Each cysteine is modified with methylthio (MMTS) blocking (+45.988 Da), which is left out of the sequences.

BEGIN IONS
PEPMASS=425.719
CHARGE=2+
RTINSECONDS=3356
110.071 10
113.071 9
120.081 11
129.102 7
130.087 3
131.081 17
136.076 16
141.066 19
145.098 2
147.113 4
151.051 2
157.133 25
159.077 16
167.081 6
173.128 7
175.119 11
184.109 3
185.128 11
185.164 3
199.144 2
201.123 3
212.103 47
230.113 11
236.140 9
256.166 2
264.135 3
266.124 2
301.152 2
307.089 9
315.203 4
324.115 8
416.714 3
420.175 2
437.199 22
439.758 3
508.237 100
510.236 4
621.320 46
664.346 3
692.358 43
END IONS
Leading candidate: GTAIAICR 0.99
Formula: C34H63N11O10S2
Explained intensity: 77%
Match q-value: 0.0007
Peaks accounted for: 175.119 [y1], 324.115 [y2], 437.199 [y3], 508.237 [y4], 621.320 [y5], 692.358 [y6], 159.077 [b2], 230.113 [b3], 307.089 [y2-NH3], 420.175 [y3-NH3], 141.066 [b2-H2O], 212.103 [b3-H2O], 131.081 [a2], 416.714 [prec-H2O²⁺], 157.133 [internal-AI-CO], 185.128 [internal-AI], 256.166 [internal-AIA]

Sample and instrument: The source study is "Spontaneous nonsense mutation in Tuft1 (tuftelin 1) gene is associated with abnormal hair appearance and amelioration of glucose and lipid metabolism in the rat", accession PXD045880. The origin of the sample is Rattus norvegicus. Experimental condition: strain: BXH6 recombinant inbred; material: liver; genotype: Tuft1 nonsense mutant. The digest was prepared with trypsin. Peptides were fragmented with HCD and the spectra were recorded on Orbitrap Exploris 480.